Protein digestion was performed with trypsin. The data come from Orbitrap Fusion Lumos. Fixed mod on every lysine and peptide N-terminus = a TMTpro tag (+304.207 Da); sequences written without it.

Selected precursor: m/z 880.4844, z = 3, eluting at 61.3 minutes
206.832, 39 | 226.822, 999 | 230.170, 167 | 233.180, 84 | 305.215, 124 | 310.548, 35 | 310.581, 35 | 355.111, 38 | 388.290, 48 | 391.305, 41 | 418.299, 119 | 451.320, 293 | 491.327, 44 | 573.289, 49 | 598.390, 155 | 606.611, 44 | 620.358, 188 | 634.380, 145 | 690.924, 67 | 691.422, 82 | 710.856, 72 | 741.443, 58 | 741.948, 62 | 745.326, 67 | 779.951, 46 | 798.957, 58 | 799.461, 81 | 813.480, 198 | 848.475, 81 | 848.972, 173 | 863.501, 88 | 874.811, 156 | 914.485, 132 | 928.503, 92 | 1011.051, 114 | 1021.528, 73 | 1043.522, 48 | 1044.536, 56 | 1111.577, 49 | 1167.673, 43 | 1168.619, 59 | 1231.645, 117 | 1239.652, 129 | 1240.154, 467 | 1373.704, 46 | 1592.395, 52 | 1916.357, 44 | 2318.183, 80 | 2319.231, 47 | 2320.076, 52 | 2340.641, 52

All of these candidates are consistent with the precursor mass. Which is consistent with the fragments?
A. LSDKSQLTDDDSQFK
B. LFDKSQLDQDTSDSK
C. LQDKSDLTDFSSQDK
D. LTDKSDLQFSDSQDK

The answer is A, LSDKSQLTDDDSQFK.

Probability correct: 99%
Fragment assignments: 451.32 = y1+ +K | 598.39 = y2+ +F | 813.48 = y4+ +SQ | 928.50 = y5+ +D | 1111.58 = y14++ | 418.30 = b1+ +L | 620.36 = b3+ +SD | 634.38 = b6++ +KSQ | 690.92 = b7++ +L | 741.44 = b8++ +T | 798.96 = b9++ +D | 1021.53 = b13++ | 874.81 = precursor-NH3+++ | 305.22 = cleaved tag | 691.42 = b7++ isotope | 741.95 = b8++ isotope | 799.46 = b9++ isotope